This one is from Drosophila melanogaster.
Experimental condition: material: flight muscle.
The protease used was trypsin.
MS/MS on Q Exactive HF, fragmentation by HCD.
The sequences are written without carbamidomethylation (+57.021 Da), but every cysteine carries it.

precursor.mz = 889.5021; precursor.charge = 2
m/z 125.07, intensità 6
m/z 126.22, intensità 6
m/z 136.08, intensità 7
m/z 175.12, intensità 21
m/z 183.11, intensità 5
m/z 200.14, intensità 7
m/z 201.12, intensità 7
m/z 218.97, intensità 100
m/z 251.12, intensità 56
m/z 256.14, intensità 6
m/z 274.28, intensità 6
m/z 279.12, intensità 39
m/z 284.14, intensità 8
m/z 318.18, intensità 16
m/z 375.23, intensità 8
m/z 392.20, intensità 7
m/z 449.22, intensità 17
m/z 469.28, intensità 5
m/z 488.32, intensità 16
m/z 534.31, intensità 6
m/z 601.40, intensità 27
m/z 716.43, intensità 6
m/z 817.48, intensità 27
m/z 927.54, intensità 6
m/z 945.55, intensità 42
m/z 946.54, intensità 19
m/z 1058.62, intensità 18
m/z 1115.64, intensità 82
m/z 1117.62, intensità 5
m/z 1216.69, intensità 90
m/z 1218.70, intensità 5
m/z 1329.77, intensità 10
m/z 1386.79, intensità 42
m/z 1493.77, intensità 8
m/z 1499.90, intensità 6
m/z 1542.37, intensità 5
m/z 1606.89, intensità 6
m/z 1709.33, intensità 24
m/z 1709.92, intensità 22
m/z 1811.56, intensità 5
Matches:
1) MFLGLTGLQTDILTVR (confidence 99%)
PTMs: none
Formula: C80H136N20O23S
Monoisotopic mass: 1776.9808 Da
Error: +5.0 ppm
Intensity explained: 68%
Backbone bonds with an ion: 13 of 15
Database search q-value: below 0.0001
Protein: Proteasome subunit beta type-3 (Prosbeta3, Q9XYN7)
Organism: Drosophila melanogaster
Neutral mass: 1776.990 Da
Explained peaks: 175.12 y1, 183.11 internal TV-H2O, 201.12 internal TV, 251.12 a2, 279.12 b2, 318.18 internal FLG, 375.23 y3, 392.20 b3, 449.22 b4, 488.32 y4, 601.40 y5, 716.43 y6, 817.48 y7, 927.54 y8-H2O, 945.55 y8, 1058.62 y9, 1115.64 y10, 1216.69 y11, 1329.77 y12, 1386.79 y13, 1499.90 y14